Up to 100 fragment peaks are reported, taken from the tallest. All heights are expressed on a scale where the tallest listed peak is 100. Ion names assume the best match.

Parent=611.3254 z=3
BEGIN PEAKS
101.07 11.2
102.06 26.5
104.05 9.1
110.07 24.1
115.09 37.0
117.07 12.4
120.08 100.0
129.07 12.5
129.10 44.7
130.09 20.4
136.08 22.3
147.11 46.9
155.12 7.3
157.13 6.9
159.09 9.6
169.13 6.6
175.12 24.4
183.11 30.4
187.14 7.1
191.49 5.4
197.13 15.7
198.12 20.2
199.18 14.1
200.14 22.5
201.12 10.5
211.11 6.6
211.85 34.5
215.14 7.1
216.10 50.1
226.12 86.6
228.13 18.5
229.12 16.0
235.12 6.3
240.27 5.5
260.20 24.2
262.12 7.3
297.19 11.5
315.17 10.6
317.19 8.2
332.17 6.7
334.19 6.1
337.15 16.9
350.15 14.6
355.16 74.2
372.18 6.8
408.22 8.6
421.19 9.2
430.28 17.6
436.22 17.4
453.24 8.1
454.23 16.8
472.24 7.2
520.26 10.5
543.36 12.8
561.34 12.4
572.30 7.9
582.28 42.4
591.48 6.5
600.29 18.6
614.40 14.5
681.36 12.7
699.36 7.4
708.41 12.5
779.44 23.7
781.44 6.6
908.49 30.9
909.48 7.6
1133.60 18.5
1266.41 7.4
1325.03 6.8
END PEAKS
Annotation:
101.07 a(1)
102.06 immonium E
104.05 immonium M
120.08 immonium F
129.10 y(1)-H2O
130.09 y(1)-NH3
147.11 y(1)
169.13 int. VP-CO
197.13 int. VP
198.12 int. PQ-CO
200.14 a(2)
201.12 int. VE-CO
211.11 b(2)-NH3
226.12 int. PQ
228.13 b(2)
229.12 int. VE
260.20 y(2)
350.15 int. AFM
355.16 b(4)-NH3
372.18 b(4)
421.19 int. AFMA
453.24 b(5)-H2O
454.23 b(5)-NH3
561.34 y(5)
572.30 a(6)
582.28 b(6)-H2O
600.29 b(6)
681.36 y(12)^2
699.36 b(7)
708.41 y(6)
779.44 y(7)
908.49 y(8)
1133.60 y(10)
Top candidate: QVGSVEVPQEAFMAVLK
Confidence in the match: 0.99
Lower-ranked matches: none in contention
Molecular formula: C82H134N20O25S; Monoisotopic mass: 1830.9550 Da; Precursor mass error: -0.3 ppm; Protein match: Elongation factor 4 (lepA, P37949); Location: 588-604; Measured neutral mass: 1830.954 Da

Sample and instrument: Organism: Bacillus subtilis subsp. subtilis str. 168. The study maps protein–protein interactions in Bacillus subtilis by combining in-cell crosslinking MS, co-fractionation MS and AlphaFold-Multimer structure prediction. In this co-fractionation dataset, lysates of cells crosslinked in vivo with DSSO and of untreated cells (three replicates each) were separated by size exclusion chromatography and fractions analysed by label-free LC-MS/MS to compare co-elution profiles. Sample details: strain: 168. Enzyme used for proteolysis: trypsin. MS instrument: Q Exactive.